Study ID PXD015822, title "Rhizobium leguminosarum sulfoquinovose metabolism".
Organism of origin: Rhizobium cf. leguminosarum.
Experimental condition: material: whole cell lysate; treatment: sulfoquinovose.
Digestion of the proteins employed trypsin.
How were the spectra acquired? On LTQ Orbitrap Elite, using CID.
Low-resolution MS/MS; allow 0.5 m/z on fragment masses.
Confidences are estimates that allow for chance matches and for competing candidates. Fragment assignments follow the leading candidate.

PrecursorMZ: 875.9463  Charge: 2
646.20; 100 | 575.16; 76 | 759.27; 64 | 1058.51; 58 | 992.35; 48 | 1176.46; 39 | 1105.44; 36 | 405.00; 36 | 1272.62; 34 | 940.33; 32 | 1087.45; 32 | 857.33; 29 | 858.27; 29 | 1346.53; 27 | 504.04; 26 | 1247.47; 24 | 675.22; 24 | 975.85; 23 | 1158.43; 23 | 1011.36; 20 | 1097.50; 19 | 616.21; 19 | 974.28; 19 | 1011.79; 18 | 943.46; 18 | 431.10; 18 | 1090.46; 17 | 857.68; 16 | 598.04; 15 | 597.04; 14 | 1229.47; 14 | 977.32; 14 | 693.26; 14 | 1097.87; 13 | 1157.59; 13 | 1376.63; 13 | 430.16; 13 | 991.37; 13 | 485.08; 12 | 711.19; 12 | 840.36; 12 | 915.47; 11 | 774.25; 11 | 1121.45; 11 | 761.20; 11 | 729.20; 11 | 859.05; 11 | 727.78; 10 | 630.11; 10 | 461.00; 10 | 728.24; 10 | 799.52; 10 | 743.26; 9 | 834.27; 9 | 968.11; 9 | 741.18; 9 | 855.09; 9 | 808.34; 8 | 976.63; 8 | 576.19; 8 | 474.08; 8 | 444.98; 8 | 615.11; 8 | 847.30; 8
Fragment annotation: y3 = 405.00, y4 = 504.04, y5 = 575.16, y6 = 646.20, y7 = 759.27, y9 = 943.46, y10 = 1058.51, y11 = 1157.59, y12 = 1272.62, b6 = 693.26, b7 = 808.34, b9 = 992.35, b10 = 1105.44, b11 = 1176.46, b12 = 1247.47, b13 = 1346.53, b4-H2O = 461.00, b6-H2O = 675.22, b9-H2O = 974.28, b10-H2O = 1087.45, b11-H2O = 1158.43, b12-H2O = 1229.47, y5 M+1 = 576.19
Candidate: DYTVDVDAILAAVTER
Reliability: 99%
Mods: none | Chemical formula: C76H123N19O28 | Precursor mass error: -0.3 ppm | Matched intensity: 57% | Backbone bonds with an ion: 9 of 15 | Observed mass: 1749.878 Da